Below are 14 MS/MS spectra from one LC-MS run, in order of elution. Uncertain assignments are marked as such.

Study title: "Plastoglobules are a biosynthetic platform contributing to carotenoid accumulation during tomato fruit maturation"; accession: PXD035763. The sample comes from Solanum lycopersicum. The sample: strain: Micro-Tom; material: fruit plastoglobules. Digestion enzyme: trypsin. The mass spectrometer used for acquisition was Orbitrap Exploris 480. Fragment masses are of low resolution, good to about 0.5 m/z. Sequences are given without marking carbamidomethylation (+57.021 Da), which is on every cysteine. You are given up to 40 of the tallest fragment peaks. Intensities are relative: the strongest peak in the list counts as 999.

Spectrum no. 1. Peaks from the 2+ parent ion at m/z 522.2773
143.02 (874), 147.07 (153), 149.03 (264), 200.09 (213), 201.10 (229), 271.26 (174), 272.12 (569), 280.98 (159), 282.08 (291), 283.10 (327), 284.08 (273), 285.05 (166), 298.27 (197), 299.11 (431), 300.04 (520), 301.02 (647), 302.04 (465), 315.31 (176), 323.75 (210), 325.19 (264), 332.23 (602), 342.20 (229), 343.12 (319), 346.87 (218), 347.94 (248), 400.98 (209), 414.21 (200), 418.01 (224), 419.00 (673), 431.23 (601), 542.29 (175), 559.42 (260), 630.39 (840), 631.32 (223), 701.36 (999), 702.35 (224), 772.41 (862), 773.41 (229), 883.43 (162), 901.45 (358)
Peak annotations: 147.07 = y1, 332.23 = y3, 431.23 = y4, 559.42 = y5, 630.39 = y6, 701.36 = y7, 772.41 = y8, 901.45 = y9, 143.02 = b2, 272.12 = b3, 343.12 = b4, 414.21 = b5, 542.29 = y5-NH3, 883.43 = y9-H2O, 325.19 = b4-H2O, 631.32 = y6 M+1, 702.35 = y7 M+1, 773.41 = y8 M+1
Suggested sequence: AAEAAAQVGQK, 99%
Error: -0.6 ppm
Protein: Oleosin (LOC101259407, A0A3Q7J4T9)

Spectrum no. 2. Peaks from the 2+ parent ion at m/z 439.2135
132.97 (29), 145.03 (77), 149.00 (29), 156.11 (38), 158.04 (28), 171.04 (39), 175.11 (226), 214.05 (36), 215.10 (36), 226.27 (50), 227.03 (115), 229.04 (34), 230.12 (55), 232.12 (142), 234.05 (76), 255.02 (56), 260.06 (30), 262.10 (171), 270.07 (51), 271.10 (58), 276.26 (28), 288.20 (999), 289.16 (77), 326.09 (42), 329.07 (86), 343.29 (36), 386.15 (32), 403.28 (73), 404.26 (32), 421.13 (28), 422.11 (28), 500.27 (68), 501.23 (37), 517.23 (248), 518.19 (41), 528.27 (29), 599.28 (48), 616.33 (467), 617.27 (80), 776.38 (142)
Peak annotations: 175.11 = y1, 288.20 = y2, 403.28 = y3, 517.23 = y4, 616.33 = y5, 776.38 = y6, 262.10 = b2, 158.04 = y1-NH3, 271.10 = y2-NH3, 386.15 = y3-NH3, 500.27 = y4-NH3, 599.28 = y5-NH3, 343.29 = b3-H2O, 234.05 = a2, 518.19 = y4 M+1, 617.27 = y5 M+1
Suggested sequence: TCVNDIR, 99%
Error: +0.1 ppm

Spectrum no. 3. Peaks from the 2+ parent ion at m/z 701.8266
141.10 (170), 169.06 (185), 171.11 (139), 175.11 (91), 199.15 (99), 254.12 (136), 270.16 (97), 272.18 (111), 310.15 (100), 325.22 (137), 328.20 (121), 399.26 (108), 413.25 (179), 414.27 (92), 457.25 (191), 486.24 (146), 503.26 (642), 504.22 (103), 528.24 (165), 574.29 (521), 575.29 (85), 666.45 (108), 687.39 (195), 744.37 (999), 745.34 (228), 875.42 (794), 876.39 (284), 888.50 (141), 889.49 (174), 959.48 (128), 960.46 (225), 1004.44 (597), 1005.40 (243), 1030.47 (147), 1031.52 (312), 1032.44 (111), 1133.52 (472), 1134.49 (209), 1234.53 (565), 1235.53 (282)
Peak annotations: 175.11 = y1, 503.26 = y4, 574.29 = y5, 687.39 = y6, 744.37 = y7, 875.42 = y8, 1004.44 = y9, 1133.52 = y10, 1234.53 = y11, 666.45 = y12++, 169.06 = b2, 270.16 = b3, 399.26 = b4, 528.24 = b5, 486.24 = y4-NH3, 141.10 = a2, 504.22 = y4 M+1, 575.29 = y5 M+1, 745.34 = y7 M+1, 876.39 = y8 M+1, 1005.40 = y9 M+1, 1134.49 = y10 M+1, 1235.53 = y11 M+1
Suggested sequence: APTEEMGLAPACR, 99%
Error: +0.4 ppm
Protein: Tocopherol cyclase (LOC101263925, A0A3Q7HS19)

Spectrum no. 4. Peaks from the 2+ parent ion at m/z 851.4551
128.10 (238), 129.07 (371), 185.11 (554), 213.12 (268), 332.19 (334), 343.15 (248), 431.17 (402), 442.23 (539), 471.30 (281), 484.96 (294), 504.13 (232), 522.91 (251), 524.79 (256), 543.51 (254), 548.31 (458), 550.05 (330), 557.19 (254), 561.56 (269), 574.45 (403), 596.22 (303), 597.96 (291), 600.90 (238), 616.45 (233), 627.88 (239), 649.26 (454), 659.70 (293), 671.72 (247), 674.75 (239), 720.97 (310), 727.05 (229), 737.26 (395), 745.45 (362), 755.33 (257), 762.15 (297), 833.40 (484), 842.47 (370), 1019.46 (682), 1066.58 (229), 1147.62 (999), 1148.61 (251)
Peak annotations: 332.19 = y3, 548.31 = y5, 649.26 = y6, 1019.46 = y9, 1147.62 = y10, 574.45 = y10++, 745.45 = y13++, 213.12 = b2, 442.23 = b4, 129.07 = y1-H2O, 185.11 = a2, 842.47 = precursor-H2O++, 1148.61 = y10 M+1
Suggested sequence: VIDNLKEQLTSEGQK, 99%
Error: +0.7 ppm
Protein: WIT1/2 N-terminal helical bundle domain-containing protein (LOC101256605, A0A3Q7I6K7)

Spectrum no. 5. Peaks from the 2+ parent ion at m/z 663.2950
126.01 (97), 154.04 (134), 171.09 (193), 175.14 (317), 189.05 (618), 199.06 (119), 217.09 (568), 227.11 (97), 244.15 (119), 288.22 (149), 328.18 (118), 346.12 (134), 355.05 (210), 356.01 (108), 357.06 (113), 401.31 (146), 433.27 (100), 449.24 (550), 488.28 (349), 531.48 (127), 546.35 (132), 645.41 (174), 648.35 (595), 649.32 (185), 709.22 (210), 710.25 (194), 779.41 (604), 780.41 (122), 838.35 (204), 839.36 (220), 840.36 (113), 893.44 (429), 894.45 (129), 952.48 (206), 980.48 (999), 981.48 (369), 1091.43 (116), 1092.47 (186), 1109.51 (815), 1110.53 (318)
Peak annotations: 175.14 = y1, 288.22 = y2, 401.31 = y3, 488.28 = y4, 648.35 = y5, 779.41 = y6, 893.44 = y7, 980.48 = y8, 1109.51 = y9, 217.09 = b2, 346.12 = b3, 433.27 = b4, 838.35 = b7, 1091.43 = y9-H2O, 1092.47 = y9-NH3, 546.35 = y9-H2O++, 199.06 = b2-H2O, 328.18 = b3-H2O, 189.05 = a2, 649.32 = y5 M+1, 780.41 = y6 M+1, 894.45 = y7 M+1, 981.48 = y8 M+1, 1110.53 = y9 M+1
Suggested sequence: SEESNMCSLLR, 99%
Error: +0.2 ppm
Protein: Alcohol dehydrogenase 2 (ADH2, P28032)

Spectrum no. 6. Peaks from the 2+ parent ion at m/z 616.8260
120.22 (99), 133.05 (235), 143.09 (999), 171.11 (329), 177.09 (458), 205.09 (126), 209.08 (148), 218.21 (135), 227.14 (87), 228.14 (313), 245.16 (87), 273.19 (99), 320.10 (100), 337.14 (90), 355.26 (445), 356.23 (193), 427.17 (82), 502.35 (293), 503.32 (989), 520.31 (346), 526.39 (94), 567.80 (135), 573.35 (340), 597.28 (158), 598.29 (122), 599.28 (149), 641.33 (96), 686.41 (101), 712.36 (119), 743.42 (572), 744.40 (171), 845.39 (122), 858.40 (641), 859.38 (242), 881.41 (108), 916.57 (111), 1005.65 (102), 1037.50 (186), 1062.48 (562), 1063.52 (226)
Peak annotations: 218.21 = y2, 355.26 = y3, 502.35 = y4, 573.35 = y5, 686.41 = y6, 743.42 = y7, 858.40 = y8, 1005.65 = y9, 503.32 = y9++, 1062.48 = y10, 171.11 = b2, 228.14 = b3, 337.14 = y3-H2O, 143.09 = a2, 120.22 = imm. F, 744.40 = y7 M+1, 859.38 = y8 M+1, 1063.52 = y10 M+1
Suggested sequence: GIGFDGLAFHAK, 99%
Error: +2.0 ppm

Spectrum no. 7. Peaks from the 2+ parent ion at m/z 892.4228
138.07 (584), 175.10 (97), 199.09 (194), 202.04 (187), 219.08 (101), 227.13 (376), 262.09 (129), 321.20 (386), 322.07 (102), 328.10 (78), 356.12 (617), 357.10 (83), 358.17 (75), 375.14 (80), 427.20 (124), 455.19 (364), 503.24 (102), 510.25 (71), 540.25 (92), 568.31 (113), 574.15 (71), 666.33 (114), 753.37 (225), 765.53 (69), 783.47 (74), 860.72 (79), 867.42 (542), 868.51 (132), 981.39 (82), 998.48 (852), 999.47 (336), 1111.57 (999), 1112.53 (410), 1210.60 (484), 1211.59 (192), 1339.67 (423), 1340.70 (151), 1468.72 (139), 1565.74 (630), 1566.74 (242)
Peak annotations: 175.10 = y1, 262.09 = y2, 375.14 = y3, 503.24 = y4, 666.33 = y5, 753.37 = y6, 867.42 = y7, 998.48 = y8, 1111.57 = y9, 1210.60 = y10, 1339.67 = y11, 1468.72 = y12, 1565.74 = y13, 783.47 = y13++, 219.08 = b2, 574.15 = b5, 981.39 = y8-NH3, 202.04 = b2-NH3, 427.20 = b4-H2O, 868.51 = y7 M+1, 999.47 = y8 M+1, 1112.53 = y9 M+1, 1211.59 = y10 M+1, 1340.70 = y11 M+1, 1566.74 = y13 M+1
Suggested sequence: AM[+15.9949]PEEVLMNSYQISR, 99%
Error: +1.7 ppm

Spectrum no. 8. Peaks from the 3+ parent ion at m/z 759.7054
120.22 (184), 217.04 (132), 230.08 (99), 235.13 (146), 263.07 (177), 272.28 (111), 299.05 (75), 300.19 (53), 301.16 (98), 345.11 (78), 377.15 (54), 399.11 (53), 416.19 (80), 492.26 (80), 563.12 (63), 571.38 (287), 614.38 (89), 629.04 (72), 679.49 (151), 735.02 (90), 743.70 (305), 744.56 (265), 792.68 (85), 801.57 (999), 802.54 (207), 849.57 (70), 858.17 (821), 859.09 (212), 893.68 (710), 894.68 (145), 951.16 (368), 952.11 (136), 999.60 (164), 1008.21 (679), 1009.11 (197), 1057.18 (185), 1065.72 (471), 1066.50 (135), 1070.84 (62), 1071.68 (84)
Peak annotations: 272.28 = y2, 614.38 = y5, 743.70 = y6, 571.38 = y9++, 629.04 = y10++, 679.49 = y11++, 801.57 = y13++, 858.17 = y14++, 893.68 = y15++, 951.16 = y16++, 1008.21 = y17++, 1065.72 = y18++, 263.07 = b2, 377.15 = b3, 492.26 = b4, 735.02 = y12-H2O++, 792.68 = y13-H2O++, 235.13 = a2, 120.22 = imm. F
Suggested sequence: FDNDAIDETDRLEETLKPR, 99%
Error: +1.0 ppm
Protein: Uncharacterized protein (A0A3Q7HQX5)

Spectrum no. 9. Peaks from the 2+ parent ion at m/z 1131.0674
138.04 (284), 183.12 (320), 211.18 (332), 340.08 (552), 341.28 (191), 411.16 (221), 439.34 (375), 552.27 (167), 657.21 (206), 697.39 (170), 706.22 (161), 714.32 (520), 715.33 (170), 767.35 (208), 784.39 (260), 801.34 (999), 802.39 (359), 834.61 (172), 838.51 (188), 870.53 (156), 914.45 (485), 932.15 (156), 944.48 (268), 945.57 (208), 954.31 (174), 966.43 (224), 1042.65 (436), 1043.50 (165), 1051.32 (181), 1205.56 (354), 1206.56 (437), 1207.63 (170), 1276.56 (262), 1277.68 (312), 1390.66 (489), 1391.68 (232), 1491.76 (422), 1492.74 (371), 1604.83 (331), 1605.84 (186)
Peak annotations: 714.32 = y6, 801.34 = y7, 914.45 = y8, 1042.65 = y9, 1205.56 = y10, 1276.56 = y11, 1390.66 = y12, 1491.76 = y13, 1604.83 = y14, 657.21 = b6, 697.39 = y6-NH3, 784.39 = y7-NH3, 411.16 = b4-H2O, 715.33 = y6 M+1, 802.39 = y7 M+1, 1043.50 = y9 M+1, 1391.68 = y12 M+1, 1492.74 = y13 M+1, 1605.84 = y14 M+1
Suggested sequence: AM[+15.9949]PIEVLTNAYQISPNEAQR, 90%
Error: +2.0 ppm
Protein: Cupin type-1 domain-containing protein (LOC101252924, A0A3Q7I4W4)

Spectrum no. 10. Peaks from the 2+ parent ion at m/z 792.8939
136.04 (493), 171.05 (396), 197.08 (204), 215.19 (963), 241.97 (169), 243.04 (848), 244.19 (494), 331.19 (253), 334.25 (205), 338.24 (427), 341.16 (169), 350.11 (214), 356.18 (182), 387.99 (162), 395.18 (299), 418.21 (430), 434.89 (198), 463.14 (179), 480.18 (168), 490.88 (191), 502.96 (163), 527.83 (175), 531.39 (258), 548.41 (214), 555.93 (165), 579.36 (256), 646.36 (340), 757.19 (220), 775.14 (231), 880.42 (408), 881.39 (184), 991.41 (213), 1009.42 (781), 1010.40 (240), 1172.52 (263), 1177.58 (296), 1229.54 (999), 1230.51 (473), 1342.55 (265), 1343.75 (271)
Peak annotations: 244.19 = y2, 331.19 = y3, 418.21 = y4, 531.39 = y5, 646.36 = y6, 880.42 = y8, 1009.42 = y9, 1172.52 = y10, 1229.54 = y11, 1342.55 = y12, 243.04 = b2, 356.18 = b3, 991.41 = y9-H2O, 338.24 = b3-H2O, 395.18 = b4-H2O, 215.19 = a2, 548.41 = a5, 136.04 = imm. Y, 881.39 = y8 M+1, 1010.40 = y9 M+1, 1230.51 = y11 M+1, 1343.75 = y12 M+1
Suggested sequence: ELLGYESFDLSSPK, 99%
Error: +0.8 ppm

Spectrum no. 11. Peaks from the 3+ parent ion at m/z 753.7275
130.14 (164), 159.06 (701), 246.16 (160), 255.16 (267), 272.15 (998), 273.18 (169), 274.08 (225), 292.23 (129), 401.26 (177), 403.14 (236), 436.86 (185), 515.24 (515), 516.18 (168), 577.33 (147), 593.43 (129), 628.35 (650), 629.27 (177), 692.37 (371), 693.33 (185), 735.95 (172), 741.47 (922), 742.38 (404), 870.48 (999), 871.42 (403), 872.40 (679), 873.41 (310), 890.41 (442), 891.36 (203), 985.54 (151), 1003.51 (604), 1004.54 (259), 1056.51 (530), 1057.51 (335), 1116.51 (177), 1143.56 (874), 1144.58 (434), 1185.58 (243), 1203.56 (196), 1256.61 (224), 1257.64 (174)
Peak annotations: 272.15 = y2, 401.26 = y3, 515.24 = y4, 628.35 = y5, 741.47 = y6, 870.48 = y7, 1056.51 = y8, 1143.56 = y9, 1256.61 = y10, 735.95 = y12++, 577.33 = b5, 692.37 = b6, 890.41 = b8, 1003.51 = b9, 1116.51 = b10, 1203.56 = b11, 255.16 = y2-NH3, 872.40 = b8-H2O, 436.86 = b8-H2O++, 1185.58 = b11-H2O, 593.43 = b11-H2O++, 985.54 = b17-H2O++ or b9-H2O, 159.06 = imm. W, 516.18 = y4 M+1, 629.27 = y5 M+1, 693.33 = b6 M+1, 742.38 = y6 M+1, 871.42 = y7 M+1, 873.41 = b8-H2O M+1, 891.36 = b8 M+1, 1004.54 = b9 M+1, 1057.51 = y8 M+1, 1144.58 = y9 M+1, 1257.64 = y10 M+1
Suggested sequence: VAYKDDPTILSWELINEPR, 99%
Error: +1.0 ppm

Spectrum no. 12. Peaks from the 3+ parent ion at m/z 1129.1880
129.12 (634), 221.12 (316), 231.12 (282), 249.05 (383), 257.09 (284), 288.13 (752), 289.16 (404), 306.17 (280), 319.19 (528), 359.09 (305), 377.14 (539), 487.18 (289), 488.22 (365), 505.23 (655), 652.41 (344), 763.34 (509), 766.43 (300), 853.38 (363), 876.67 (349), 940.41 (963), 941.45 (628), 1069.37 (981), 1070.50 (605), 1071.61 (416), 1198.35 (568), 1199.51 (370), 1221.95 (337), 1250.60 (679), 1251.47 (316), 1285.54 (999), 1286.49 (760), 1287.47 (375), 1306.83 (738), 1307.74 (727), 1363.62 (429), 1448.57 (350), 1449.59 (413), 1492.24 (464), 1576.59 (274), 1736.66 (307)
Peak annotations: 319.19 = y3, 505.23 = y4, 652.41 = y5, 766.43 = y6, 853.38 = y7, 940.41 = y8, 1069.37 = y9, 1198.35 = y10, 1285.54 = y11, 1448.57 = y12, 1576.59 = y13, 1736.66 = y14, 1221.95 = y20++, 1306.83 = y22++, 249.05 = b2, 306.17 = b3, 487.18 = y4-H2O, 488.22 = y4-NH3, 231.12 = b2-H2O, 288.13 = b3-H2O, 221.12 = a2, 941.45 = y8 M+1, 1070.50 = y9 M+1, 1199.51 = y10 M+1, 1286.49 = y11 M+1
Suggested sequence: FTGVGAQILGADDKYICQYSEESSNFWGSR, 99%
Error: +1.9 ppm
Protein: Tocopherol cyclase (LOC101263925, A0A3Q7HS19)

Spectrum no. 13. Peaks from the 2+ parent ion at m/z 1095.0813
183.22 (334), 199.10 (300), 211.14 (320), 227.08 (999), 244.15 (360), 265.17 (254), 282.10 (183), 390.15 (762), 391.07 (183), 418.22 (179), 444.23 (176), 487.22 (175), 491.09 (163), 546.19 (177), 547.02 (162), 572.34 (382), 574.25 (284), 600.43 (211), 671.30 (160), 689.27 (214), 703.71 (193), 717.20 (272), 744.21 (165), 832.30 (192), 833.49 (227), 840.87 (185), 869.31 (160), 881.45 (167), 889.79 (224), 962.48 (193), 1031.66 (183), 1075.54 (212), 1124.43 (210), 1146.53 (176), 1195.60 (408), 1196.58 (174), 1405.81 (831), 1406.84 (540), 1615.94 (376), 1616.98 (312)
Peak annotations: 444.23 = y4, 717.20 = y6, 832.30 = y7, 1124.43 = y9, 1195.60 = y10, 1405.81 = y12, 703.71 = y12++, 1615.94 = y14, 889.79 = y15++, 282.10 = b3, 574.25 = b5, 671.30 = b6, 881.45 = b8, 546.19 = a5, 1196.58 = y10 M+1, 1406.84 = y12 M+1, 1616.98 = y14 M+1
Suggested sequence: LAPEYPLPIAYEDSWLALK, 50%; alternatively LAPEYPLPIAYEDSWIALK, 50%
These differ only by I and L, which have the same mass.

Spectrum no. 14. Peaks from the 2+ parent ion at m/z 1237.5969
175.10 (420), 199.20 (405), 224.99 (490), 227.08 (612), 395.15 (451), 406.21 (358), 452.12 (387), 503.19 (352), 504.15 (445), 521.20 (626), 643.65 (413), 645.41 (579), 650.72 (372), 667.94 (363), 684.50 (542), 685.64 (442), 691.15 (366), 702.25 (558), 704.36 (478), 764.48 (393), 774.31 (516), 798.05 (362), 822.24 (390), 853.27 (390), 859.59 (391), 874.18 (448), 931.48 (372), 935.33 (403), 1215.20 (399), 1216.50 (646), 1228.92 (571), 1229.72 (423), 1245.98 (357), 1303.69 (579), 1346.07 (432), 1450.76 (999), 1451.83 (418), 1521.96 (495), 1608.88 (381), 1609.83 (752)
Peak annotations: 175.10 = y1, 503.19 = y4, 645.41 = y6, 774.31 = y7, 1216.50 = y11, 1303.69 = y12, 1450.76 = y13, 1521.96 = y14, 1608.88 = y15, 452.12 = b4-NH3, 935.33 = b8-H2O, 1228.92 = precursor-H2O++, 1451.83 = y13 M+1
Suggested sequence: QNPESFYSAFSSEILEAALNTR, 90%
Error: +1.3 ppm
Protein: Cupin type-1 domain-containing protein (A0A3Q7I5Y6)